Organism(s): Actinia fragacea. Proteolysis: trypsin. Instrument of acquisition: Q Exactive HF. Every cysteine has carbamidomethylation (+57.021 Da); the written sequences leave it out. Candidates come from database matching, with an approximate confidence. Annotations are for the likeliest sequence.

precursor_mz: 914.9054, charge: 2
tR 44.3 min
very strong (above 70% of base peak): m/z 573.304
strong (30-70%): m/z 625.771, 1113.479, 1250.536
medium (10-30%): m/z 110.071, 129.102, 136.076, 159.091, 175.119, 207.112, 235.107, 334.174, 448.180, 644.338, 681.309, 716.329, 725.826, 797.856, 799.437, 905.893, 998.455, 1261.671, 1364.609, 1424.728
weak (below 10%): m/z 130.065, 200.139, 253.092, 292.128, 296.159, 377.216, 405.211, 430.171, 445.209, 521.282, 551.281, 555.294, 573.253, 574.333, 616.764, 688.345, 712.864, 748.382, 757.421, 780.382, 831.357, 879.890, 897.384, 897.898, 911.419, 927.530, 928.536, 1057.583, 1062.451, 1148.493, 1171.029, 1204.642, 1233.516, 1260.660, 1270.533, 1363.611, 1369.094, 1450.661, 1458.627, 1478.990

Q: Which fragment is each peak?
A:
175.12  y1 +R
521.28  y5
681.31  y6 +C
780.38  y7 +V
911.42  y8 +M
998.46  y9 +S
1113.48  y10 +D
1250.54  y11 +H
625.77  y11(2+)
1363.61  y12 +I
1450.66  y13 +S
725.83  y13(2+)
797.86  y15(2+) +GS
235.11  b2 +AY
292.13  b3 +G
716.33  b7
831.36  b8 +D
1148.49  b11 +SMV
1233.52  y11-17
616.76  y11-18(2+)
448.18  b5-18
207.11  a2
905.89  prec-18(2+)
253.09  HD internal
110.07  imm(H)
136.08  imm(Y)

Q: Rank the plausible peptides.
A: AYGSSIHDSMVCAGFAR
Estimated confidence: 99%
Probable second peptide in the scan: GIYAYGFEKPSAIQQR, 2+, precursor 914.47. Ions: b3 334.17, b4 405.21, y7 799.44, y8 927.53, y11 1260.66